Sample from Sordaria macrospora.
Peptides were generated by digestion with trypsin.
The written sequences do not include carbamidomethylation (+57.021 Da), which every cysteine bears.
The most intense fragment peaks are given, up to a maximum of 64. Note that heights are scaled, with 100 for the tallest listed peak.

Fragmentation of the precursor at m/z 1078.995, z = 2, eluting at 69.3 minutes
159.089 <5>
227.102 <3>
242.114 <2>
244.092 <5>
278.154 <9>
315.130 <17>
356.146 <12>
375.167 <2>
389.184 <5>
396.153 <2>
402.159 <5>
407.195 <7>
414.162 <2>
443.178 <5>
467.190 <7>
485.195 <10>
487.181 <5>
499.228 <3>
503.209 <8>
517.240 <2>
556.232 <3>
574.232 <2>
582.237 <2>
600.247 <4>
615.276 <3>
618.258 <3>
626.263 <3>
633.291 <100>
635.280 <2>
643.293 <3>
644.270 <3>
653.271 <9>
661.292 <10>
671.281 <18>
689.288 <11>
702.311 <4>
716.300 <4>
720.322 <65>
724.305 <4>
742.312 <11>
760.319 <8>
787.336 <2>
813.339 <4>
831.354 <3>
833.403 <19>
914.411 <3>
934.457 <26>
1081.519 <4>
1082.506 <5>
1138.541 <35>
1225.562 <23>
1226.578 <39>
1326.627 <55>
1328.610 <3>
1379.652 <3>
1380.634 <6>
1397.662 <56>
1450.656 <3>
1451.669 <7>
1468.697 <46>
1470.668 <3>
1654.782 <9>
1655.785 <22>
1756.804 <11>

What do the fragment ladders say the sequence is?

The precursor has m/z 1078.995 and charge 2+, which gives a neutral mass of 2155.975 Da.

From the C-terminus, the y series, with water plus one proton (19.018) as its origin:
y2 278.154: +259.136 = possibly K + M
y3 407.195: +129.041 = E
y5 633.291: +226.096 = possibly E + P
y6 720.322: +87.031 = S
y7 833.403: +113.081 = L/I
y8 934.457: +101.054 = T
y9 1081.519: +147.062 = F
y10 1138.541: +57.022 = G
y11 1225.562: +87.021 = S
y12 1326.627: +101.065 = T
y13 1397.662: +71.035 = A
y14 1468.697: +71.035 = A
y15 1654.782: +186.085 = W
Last y ion to MH+: 502.20 = an unread stretch

In the b series, reading runs from the N-terminus and begins at a proton (1.007):
b 315.130: +314.123 = possibly Q + W
b 402.159: +87.029 = S
b 503.209: +101.050 = T
b 689.288: +186.079 = W
b 760.319: +71.031 = A
b 831.354: +71.035 = A

So far the sequence reads [314.123 Da]STWAATSGFTLS[226.096 Da]E[259.136 Da], with masses in place of the unread parts. L = Leu or Ile.

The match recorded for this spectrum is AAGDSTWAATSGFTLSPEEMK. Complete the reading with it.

AAGD weighs 314.123, for the gap of 314.123.
PE weighs 226.095, for the gap of 226.096.
MK weighs 259.135, for the gap of 259.136.
The whole peptide comes to 2155.973 Da, against 2155.975 measured.

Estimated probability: 0.99
Explained peaks: 159.089 is immonium W | 227.102 is internal PE | 244.092 is internal AGD | 278.154 is y2 | 315.130 is b4 | 356.146 is internal PEE | 375.167 is internal STW | 389.184 is y3-18 | 402.159 is b5 | 407.195 is y3 | 443.178 is internal SPEE | 485.195 is b6-18 | 503.209 is b6 | 615.276 is y5-18 | 633.291 is y5 | 661.292 is a7 | 671.281 is b7-18 | 689.288 is b7 | 702.311 is y6-18 | 720.322 is y6 | 742.312 is b8-18 | 760.319 is b8 | 813.339 is b9-18 | 831.354 is b9 | 833.403 is y7 | 914.411 is b10-18 | 934.457 is y8 | 1081.519 is y9 | 1138.541 is y10 | 1225.562 is y11 | 1326.627 is y12 | 1379.652 is y13-18 | 1380.634 is y13-17 | 1397.662 is y13 | 1451.669 is y14-17 | 1468.697 is y14 | 1654.782 is y15